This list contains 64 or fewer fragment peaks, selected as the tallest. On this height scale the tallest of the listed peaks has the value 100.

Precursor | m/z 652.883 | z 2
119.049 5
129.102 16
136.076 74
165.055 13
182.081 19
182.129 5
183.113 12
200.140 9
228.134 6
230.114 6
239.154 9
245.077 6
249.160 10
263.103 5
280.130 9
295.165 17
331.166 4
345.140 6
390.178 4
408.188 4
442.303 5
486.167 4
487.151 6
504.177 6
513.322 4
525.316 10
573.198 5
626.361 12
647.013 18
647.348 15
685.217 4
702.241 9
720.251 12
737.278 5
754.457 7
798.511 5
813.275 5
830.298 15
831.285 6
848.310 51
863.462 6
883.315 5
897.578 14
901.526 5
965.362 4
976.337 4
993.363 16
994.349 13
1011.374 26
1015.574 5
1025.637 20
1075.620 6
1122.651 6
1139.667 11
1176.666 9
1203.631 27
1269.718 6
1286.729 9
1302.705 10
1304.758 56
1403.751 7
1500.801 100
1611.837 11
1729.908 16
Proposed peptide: KTLVKEVVQNF (90%)
Modified residues: none; Chemical formula: C60H101N15O17; Calculated monoisotopic mass: 1303.7500 Da; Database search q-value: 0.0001; Source protein: Coactosin-like protein (COTL1, Q14019); Position in protein: 98-108; Species: Homo sapiens; Neutral mass: 1303.751 Da; Order not shown by the fragments: L3-V4, K5-V7, N10-F11
Assignments: 280.130 (y2) | 408.188 (y3) | 863.462 (y7) | 1075.620 (y9) | 1176.666 (y10) | 442.303 (b4) | 798.511 (b7) | 897.578 (b8) | 1025.637 (b9) | 513.322 (b9++) | 263.103 (y2-NH3) | 390.178 (y3-H2O) | 1122.651 (b10-NH3) | 1304.758 (precursor)
Apparently also in the isolation window: QMDESEQYLY, charge 2, m/z 653.27; its peaks: 182.081 (y1) | 295.165 (y2) | 504.177 (b4) | 720.251 (b6) | 848.310 (b7) | 1011.374 (b8)

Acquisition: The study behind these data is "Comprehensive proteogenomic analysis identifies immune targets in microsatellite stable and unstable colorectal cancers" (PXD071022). The sample is from Homo sapiens. Undigested sample; no protease applied. MS used: Orbitrap Ascend.